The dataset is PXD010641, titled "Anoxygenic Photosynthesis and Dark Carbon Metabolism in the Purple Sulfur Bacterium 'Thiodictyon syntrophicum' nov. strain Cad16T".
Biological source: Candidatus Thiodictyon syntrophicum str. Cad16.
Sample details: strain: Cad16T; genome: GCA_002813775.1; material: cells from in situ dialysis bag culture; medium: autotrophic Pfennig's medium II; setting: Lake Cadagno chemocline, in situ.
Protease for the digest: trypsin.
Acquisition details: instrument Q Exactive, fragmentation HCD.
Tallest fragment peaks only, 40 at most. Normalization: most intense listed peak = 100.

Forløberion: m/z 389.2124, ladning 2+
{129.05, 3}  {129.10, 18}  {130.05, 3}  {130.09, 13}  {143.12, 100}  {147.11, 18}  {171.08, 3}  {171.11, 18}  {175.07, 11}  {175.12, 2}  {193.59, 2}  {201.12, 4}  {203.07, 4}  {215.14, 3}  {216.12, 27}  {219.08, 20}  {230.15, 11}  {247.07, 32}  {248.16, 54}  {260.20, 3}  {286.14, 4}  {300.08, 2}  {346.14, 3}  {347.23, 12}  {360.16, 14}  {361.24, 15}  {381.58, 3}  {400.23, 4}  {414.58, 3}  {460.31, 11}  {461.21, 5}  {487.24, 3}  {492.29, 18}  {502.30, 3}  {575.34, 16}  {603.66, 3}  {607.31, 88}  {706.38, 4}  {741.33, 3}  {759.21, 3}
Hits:
1) AVDMLTK, probability 0.99
Modifications: none
Calculated monoisotopic mass: 776.4102 Da
Mass error: +0.0 ppm
Share of listed intensity explained: 78%
Bonds covered: 6 of 6
Neutral mass: 776.410 Da
Residues the ladder does not order: none
Assignments:
147.11	y1
248.16	y2
361.24	y3
492.29	y4
607.31	y5
706.38	y6
171.11	b2
286.14	b3
129.10	y1-H2O
130.09	y1-NH3
230.15	y2-H2O
143.12	a2
215.14	internal-LT
219.08	internal-DM-CO
247.07	internal-DM
346.14	internal-VDM
360.16	internal-DML
461.21	internal-DMLT